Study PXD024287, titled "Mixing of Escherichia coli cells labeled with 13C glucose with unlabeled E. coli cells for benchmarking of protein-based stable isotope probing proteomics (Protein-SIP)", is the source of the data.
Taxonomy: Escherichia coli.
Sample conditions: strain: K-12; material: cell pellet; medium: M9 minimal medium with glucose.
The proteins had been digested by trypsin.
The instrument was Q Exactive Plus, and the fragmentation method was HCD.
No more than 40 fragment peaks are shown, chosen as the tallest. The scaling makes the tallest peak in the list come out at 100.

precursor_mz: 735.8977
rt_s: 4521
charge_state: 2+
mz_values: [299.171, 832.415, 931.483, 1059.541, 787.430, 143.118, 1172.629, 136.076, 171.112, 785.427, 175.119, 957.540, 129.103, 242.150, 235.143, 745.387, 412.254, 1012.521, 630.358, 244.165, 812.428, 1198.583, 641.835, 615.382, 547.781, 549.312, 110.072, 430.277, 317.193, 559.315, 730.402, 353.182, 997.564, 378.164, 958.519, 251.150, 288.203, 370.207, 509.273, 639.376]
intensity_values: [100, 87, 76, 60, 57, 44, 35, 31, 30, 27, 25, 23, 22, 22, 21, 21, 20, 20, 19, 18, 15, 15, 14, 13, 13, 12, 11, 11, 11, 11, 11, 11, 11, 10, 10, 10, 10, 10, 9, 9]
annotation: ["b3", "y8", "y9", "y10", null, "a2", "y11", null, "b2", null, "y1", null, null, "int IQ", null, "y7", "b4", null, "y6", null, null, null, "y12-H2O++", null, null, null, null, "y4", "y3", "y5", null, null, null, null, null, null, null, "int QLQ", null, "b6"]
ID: GIQLQVSDAELAAR, 0.99
Chemical formula: C62H107N19O22; Calculated mass: 1469.7838 Da; Precursor error: -2.0 ppm; Intensity explained: 61%; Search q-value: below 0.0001; Neutral mass: 1469.781 Da